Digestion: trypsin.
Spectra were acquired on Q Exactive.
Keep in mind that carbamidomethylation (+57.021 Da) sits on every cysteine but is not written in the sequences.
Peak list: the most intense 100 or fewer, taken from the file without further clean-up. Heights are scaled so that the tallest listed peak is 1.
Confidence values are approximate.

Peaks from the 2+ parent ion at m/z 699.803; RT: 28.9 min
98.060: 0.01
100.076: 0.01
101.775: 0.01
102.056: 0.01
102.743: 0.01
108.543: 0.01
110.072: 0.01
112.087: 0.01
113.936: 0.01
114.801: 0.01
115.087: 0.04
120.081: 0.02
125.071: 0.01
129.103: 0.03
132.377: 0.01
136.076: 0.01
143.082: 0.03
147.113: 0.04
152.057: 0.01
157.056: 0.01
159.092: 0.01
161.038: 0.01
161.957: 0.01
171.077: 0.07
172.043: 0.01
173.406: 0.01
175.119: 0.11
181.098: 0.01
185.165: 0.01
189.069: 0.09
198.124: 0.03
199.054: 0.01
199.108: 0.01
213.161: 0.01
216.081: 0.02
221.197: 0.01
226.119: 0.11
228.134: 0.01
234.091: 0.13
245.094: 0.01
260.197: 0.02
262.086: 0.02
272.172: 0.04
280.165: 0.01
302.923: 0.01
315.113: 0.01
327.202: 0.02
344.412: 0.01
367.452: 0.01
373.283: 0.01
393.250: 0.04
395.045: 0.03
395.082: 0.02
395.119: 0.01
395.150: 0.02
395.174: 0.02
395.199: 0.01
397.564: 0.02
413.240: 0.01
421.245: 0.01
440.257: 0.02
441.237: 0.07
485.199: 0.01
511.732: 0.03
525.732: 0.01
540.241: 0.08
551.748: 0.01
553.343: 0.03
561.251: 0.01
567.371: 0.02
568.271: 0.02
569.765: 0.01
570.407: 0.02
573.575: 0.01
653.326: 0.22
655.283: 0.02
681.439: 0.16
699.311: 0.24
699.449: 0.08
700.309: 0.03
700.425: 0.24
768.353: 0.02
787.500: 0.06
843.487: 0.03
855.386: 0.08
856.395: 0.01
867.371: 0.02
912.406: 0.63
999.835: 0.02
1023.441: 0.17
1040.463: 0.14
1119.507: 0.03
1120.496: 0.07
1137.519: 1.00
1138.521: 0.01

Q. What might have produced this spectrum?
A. CTPQGSDISYDR
Match confidence: almost certain
Also possible: none found

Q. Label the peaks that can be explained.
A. y10+ = 1137.52 | y8+ = 912.41 | y5+ = 653.33 | y9-NH3+ = 1023.44 | y9+ = 1040.46 | a2+ = 234.09 | y1+ = 175.12 | PQ internal = 226.12 | y7+ = 855.39 | y4+ = 540.24 | y10-NH3+ = 1120.50 | PQ-CO internal = 198.12 | y9-H2O++ = 511.73 | y10-H2O+ = 1119.51 | b2+ = 262.09 | y6+ = 768.35 | TP-H2O internal = 181.10 | PQGSD internal = 485.20 | immonium Y = 136.08 | TP internal = 199.11 | immonium R-NH3 = 112.09 | y10+ iso1 = 1138.52 | y7+ iso1 = 856.40

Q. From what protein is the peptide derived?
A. Alanine racemase (alr, A0A0B7GU37, Treponema phagedenis), residues 256 to 267.

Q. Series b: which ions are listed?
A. b2.

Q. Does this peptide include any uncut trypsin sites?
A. No, none.

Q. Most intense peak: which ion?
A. The ion y10+ accounts for m/z 1137.519: the last 10 residues (PQGSDISYDR), charge 1+.